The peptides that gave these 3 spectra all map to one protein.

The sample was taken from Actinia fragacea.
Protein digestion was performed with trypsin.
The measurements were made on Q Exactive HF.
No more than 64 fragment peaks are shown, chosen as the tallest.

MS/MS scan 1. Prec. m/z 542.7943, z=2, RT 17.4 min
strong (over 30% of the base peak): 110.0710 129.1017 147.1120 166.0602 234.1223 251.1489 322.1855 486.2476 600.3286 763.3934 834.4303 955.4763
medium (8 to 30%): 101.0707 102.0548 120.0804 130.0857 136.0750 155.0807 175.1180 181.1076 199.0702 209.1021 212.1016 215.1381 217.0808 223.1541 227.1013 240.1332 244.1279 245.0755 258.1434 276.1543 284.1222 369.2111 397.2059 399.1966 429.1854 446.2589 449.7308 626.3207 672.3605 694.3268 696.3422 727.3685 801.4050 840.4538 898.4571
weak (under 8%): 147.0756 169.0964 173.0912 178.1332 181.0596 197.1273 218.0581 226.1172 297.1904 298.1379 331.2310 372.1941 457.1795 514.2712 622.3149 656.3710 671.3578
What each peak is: y1 +K at 147.1120, y2 +E at 276.1543, y4 +GL at 446.2589, y6 +GP at 600.3286, y7 +Y at 763.3934, y8 +A at 834.4303, y9++ +H at 486.2476, b2 +IH at 251.1489, b3 +A at 322.1855, b7 at 696.3422, y1-H2O at 129.1017, y1-NH3 at 130.0857, y2-H2O at 258.1434, a2 at 223.1541, int GP at 155.0807, int HA-CO at 181.1076, int HA at 209.1021, int GPG at 212.1016, int PGLE at 397.2059, int HAYG at 429.1854, imm(E) at 102.0548, imm(H) at 110.0710, imm(Y) at 136.0750
ID: IHAYGPGLEK
Match confidence: very strong, 99%
Also possible: -

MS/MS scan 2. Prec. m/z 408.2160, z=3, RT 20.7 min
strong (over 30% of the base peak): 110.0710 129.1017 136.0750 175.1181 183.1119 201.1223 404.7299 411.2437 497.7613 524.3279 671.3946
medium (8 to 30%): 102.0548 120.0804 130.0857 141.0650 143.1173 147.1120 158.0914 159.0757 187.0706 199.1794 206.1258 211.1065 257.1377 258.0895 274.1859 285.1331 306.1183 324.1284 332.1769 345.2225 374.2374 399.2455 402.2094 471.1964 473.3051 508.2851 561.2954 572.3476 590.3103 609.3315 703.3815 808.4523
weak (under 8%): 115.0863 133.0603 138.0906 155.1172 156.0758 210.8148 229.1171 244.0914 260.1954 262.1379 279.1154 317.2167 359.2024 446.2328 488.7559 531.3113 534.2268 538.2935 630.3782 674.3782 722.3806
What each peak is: y1 +R at 175.1181, y2 +V at 274.1859, y3 +H at 411.2437, y3++ at 206.1258, y4 +I at 524.3279, y5 +F at 671.3946, y6 +H at 808.4523, y6++ at 404.7299, y8++ +GE at 497.7613, y8+++ at 332.1769, b2 +EV at 229.1171, y1-NH3 at 158.0914, y8-H2O++ at 488.7559, y9-H2O++ at 538.2935, b2-H2O at 211.1065, b5-H2O at 534.2268, a1 at 102.0548, a2 at 201.1223, precursor-H2O+++ at 402.2094, int GE-CO at 159.0757, int GE at 187.0706, int HF-CO at 257.1377, int HF at 285.1331, int GEH-H2O at 306.1183, int GEH at 324.1284, int GEHF at 471.1964, imm(H) at 110.0710, imm(F) at 120.0804
ID: EVGEHFIHVR
Match confidence: very strong, 99%
Also possible: -

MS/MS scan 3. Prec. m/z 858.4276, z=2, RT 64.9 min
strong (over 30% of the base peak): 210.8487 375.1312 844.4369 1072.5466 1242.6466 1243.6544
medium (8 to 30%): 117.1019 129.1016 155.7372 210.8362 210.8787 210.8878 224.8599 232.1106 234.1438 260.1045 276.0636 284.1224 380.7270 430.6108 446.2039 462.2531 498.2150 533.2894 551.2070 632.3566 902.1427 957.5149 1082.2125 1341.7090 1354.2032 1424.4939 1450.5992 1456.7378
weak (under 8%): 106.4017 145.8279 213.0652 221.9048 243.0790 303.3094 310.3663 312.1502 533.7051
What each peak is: y2 +SK at 234.1438, y4 +DI at 462.2531, y5 +A at 533.2894, y6 +V at 632.3566, y8 +PD at 844.4369, y9 +I at 957.5149, y10 +D at 1072.5466, y12 +GL at 1242.6466, y13 +V at 1341.7090, y14 +D at 1456.7378, b2 +VC(cam) at 260.1045, b3 +D at 375.1312, y1-H2O at 129.1016, a2 at 232.1106, int C(cam)D at 276.0636, int PDVAD at 498.2150, y12 iso1 at 1243.6544
ID: VC(cam)DVGLDIPDVADISK
Match confidence: very strong, 99%
Also possible: -

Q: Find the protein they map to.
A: Filamin-A-like (LOC116305872, A0A6P8IWE9, Actinia tenebrosa).